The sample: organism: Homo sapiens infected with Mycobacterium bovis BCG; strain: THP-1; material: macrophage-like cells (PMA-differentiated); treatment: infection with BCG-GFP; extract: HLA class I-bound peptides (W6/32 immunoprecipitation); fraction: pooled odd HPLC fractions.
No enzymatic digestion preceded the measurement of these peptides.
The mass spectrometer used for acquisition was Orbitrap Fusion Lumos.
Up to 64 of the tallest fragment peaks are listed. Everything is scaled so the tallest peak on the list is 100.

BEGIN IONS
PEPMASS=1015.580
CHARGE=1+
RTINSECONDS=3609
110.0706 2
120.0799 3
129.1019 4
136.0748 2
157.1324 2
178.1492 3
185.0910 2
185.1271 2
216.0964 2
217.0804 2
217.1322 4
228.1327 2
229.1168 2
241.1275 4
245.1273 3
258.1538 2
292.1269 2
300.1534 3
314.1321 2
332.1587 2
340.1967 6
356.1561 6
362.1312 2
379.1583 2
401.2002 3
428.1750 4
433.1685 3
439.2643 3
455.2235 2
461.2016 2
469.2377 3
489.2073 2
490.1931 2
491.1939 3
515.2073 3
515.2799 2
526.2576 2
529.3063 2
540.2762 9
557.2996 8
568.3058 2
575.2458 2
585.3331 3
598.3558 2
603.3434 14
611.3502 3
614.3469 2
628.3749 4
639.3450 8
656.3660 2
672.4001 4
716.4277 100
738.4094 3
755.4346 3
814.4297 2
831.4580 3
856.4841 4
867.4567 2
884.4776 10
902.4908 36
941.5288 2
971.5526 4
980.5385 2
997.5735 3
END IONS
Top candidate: ALDTRVVEL
Reliability: 0.98
Molecular formula: C44H78N12O15
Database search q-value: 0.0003
Peak assignments:
716.4277	y6
884.4776	b8
540.2762	b5-NH3
639.3450	b6-NH3
557.2996	b5
856.4841	a8
628.3749	a6
300.1534	b3
401.2002	b4
738.4094	b7-NH3
755.4346	b7
831.4580	y7
185.1271	b2
656.3660	b6
529.3063	a5
814.4297	y7-NH3
867.4567	b8-NH3
598.3558	y5-NH3
229.1168	LD internal
258.1538	TR internal
217.0804	DT internal
157.1324	a2